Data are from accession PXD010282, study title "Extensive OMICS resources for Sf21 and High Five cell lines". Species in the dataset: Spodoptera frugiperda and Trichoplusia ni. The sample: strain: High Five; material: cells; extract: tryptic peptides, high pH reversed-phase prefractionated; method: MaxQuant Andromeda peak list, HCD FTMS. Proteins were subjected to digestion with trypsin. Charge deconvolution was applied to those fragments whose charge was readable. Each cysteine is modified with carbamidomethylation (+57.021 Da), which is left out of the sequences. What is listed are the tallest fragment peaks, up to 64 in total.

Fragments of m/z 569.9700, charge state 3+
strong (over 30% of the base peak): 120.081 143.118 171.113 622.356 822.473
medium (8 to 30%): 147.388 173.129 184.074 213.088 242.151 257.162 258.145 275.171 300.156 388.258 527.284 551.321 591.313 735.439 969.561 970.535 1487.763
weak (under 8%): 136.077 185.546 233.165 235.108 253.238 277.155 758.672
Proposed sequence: AVELNPDFSIAYIQK
Estimated confidence: 99%
Modifications: none
Elemental formula: C79H122N18O24
Theoretical neutral mass: 1706.8879 Da
Precursor mass error: +0.1 ppm
Bond coverage: 9 of 14
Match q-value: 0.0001
Observed mass: 1706.888 Da
Residues the ladder does not order: A1-V2, L4-N5, P6-F8, Q14-K15
Peak identities:
120.081 → F immonium
136.077 → Y immonium
143.118 → a2
171.113 → b2
213.088 → PD internal
235.108 → FS internal
242.151 → IQ internal
257.162 → y2-H2O
258.145 → y2-NH3
275.171 → y2
277.155 → YI internal
300.156 → b3
388.258 → y3
527.284 → b5
551.321 → y4
591.313 → y10++
622.356 → y5
735.439 → y6
822.473 → y7